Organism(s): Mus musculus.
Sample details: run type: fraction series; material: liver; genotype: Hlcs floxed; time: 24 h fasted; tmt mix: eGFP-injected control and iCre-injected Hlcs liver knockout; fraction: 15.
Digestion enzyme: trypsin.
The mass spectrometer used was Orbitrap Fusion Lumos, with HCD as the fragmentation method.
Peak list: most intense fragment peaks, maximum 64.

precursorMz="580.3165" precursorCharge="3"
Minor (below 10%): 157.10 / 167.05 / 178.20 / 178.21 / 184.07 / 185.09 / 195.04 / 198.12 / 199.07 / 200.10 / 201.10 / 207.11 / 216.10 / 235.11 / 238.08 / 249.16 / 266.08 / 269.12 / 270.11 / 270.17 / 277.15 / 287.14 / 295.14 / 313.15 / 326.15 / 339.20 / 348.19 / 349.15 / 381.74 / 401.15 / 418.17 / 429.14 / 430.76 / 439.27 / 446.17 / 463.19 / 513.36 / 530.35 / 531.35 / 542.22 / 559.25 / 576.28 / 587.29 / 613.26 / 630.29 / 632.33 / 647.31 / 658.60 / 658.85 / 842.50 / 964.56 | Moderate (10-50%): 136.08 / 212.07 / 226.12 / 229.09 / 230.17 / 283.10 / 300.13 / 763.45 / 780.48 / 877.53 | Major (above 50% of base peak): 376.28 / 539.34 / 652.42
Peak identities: 376.28 (y1); 539.34 (y2); 270.17 (y2^2+); 652.42 (y3); 780.48 (y4); 877.53 (y5); 439.27 (y5^2+); 964.56 (y6); 229.09 (b2); 300.13 (b3); 463.19 (b4); 576.28 (b5); 647.31 (b6); 763.45 (y4-NH3); 430.76 (y5-NH3^2+); 212.07 (b2-NH3); 283.10 (b3-NH3); 446.17 (b4-NH3); 559.25 (b5-NH3); 630.29 (b6-NH3); 201.10 (a2); 157.10 (internal SP-CO); 185.09 (internal SP); 198.12 (internal PQ-CO); 200.10 (internal AQ); 207.11 (internal AY-CO); 216.10 (internal QS); 226.12 (internal PQ); 235.11 (internal AY); 249.16 (internal YL-CO); 269.12 (internal AQS-H2O); 277.15 (internal YL); 287.14 (internal AQS); 295.14 (internal QSP-H2O); 313.15 (internal QSP); 339.20 (internal PQL); 348.19 (internal AYL); 349.15 (internal NAY); 136.08 (imm(Y)); 230.17 (whole tag)
Best hit: NNAYLAQSPQLYK(tmt) [0.99]
PTMs: a TMT 6/10/11-plex tag on K13
Formula: C76[13C]4H124N19[15N]O23
Cleavages seen: 11 of 12
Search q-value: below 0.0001
Source protein: Aspartate--tRNA ligase, cytoplasmic (Dars1, Q922B2)